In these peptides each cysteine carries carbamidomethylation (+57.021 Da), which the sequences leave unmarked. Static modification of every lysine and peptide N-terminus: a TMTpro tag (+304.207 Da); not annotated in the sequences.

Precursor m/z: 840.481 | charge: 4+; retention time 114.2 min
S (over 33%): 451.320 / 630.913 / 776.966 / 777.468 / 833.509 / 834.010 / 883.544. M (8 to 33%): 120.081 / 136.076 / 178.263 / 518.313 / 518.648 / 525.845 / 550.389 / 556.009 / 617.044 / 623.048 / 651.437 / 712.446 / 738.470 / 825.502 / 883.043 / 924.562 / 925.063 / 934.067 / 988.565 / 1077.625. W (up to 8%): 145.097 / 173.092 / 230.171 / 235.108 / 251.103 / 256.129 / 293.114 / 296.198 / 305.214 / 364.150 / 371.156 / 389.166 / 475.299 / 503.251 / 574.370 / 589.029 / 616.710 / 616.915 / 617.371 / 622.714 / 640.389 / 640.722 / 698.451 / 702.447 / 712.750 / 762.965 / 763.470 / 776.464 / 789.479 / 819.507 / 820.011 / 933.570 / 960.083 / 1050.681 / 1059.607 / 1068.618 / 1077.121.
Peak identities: immonium F (120.08), immonium Y (136.08), int(TA-CO) (145.10), int(TA) (173.09), int(AY) (235.11), int(YS) (251.10), int(YE) (293.11), intact tag (305.21), int(TDF) (364.15), int(TATD) (389.17), y1+ (451.32), int(EPLY) (503.25), b4++ (525.85), y2+ (550.39), b5++ (574.37), b6++ (630.91), y3+ (651.44), b7++ (712.45), y4+ (738.47), b8++ (776.97), b8++ isotope (777.47), y5+ (825.50), b9++ (833.51), b9++ isotope (834.01), b10++ (883.04), b10++ isotope (883.54), b11-H2O++ (924.56), b11-H2O++ isotope (925.06), b11++ (933.57), b11++ isotope (934.07), b12-H2O++ (960.08), y6+ (988.57), b4+ (1050.68), y7+ (1059.61), b14-NH3++ (1068.62), b14++ (1077.12), b14++ isotope (1077.63)
Assignment: IKAEPLYELVTATDFAYSSTVK
Match confidence: 99%
Modified residues: only the fixed ones | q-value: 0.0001 | Species: Mus musculus | Neutral mass: 3357.895 Da | Residues the ladder does not order: I1-E4, A12-D14

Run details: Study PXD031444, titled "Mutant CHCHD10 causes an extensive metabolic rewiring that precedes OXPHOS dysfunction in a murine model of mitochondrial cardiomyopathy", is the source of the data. The sample was sourced from Mus musculus. The sample: material: heart. The peptides result from digestion with trypsin. MS2 spectra: HCD, acquired on Orbitrap Fusion Lumos.